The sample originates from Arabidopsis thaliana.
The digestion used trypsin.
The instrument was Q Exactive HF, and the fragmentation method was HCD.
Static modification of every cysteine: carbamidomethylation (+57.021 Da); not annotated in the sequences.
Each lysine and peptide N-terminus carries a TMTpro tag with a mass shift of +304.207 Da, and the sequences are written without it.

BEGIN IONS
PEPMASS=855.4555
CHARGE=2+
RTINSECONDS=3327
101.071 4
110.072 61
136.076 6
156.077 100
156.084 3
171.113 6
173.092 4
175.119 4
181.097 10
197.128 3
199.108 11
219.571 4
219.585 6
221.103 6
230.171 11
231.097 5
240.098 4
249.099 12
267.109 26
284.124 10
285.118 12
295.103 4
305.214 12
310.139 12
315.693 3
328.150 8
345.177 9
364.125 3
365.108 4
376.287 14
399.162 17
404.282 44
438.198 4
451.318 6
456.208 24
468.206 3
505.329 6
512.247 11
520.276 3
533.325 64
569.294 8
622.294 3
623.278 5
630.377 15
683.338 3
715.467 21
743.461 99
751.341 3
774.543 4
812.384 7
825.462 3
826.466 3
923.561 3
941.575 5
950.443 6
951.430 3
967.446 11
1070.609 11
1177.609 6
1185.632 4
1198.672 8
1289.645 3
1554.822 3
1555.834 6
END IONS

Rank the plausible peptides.
VEPLPTEQLNEH - 99%

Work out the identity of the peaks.
Q immonium at 101.071, H immonium at 110.072, y1 at 156.077, PT-CO internal at 171.113, PT-H2O internal at 181.097, PT internal at 199.108, TE internal at 231.097, y2-H2O at 267.109, y2 at 285.118, tag ion at 305.214, PTE-H2O internal at 310.139, PTE internal at 328.150, a1 at 376.287, y3 at 399.162, b1 at 404.282, PTEQ internal at 456.208, a2 at 505.329, y4 at 512.247, b2 at 533.325, PTEQL internal at 569.294, y5-H2O at 622.294, y5-NH3 at 623.278, b3 at 630.377, PTEQLN internal at 683.338, a4 at 715.467, b4 at 743.461, y6-H2O at 751.341, y8 at 967.446, b7 at 1070.609, b8 at 1198.672, b11 at 1554.822